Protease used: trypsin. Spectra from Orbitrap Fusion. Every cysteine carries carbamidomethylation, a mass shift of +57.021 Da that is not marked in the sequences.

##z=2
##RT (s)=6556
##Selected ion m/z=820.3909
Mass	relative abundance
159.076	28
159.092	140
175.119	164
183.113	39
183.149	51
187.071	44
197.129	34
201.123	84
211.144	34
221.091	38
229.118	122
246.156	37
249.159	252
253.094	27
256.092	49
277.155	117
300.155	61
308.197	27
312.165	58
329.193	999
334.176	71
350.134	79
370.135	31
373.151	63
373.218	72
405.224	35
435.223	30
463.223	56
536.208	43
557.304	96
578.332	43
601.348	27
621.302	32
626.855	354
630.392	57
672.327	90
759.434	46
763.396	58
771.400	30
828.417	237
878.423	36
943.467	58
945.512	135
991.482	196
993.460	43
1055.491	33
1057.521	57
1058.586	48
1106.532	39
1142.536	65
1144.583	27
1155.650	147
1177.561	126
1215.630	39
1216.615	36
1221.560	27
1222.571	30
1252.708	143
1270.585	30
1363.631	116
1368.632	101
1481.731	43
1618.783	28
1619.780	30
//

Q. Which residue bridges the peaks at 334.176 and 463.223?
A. Gap 129.047: glutamate (E), residue mass 129.043.

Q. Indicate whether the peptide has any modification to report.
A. The answer is no.

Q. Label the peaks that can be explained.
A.
internal GE-CO 159.076
imm(W) 159.092
y1 175.119
internal GE 187.071
internal YG 221.091
a2 249.159
b2 277.155
y3-NH3 312.165
y3 329.193
b3 334.176
internal YGE 350.134
internal GEW 373.151
a4 435.223
b4 463.223
y5 557.304
y6 672.327
y7 771.400
y8 828.417
y9 991.482
y10 1177.561
y12 1363.631

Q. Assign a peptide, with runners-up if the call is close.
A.
#1 LYGEWYGVDLDPGR [confident, 99%]
Probably co-isolated: IDAGSEPGIHIFDLDDTSVTEAR/3 at m/z 820.06, with b2 229.118, y2 246.156, b3 300.155, y7 763.396, y8 878.423, y10 1106.532, y11 1221.560, y12 1368.632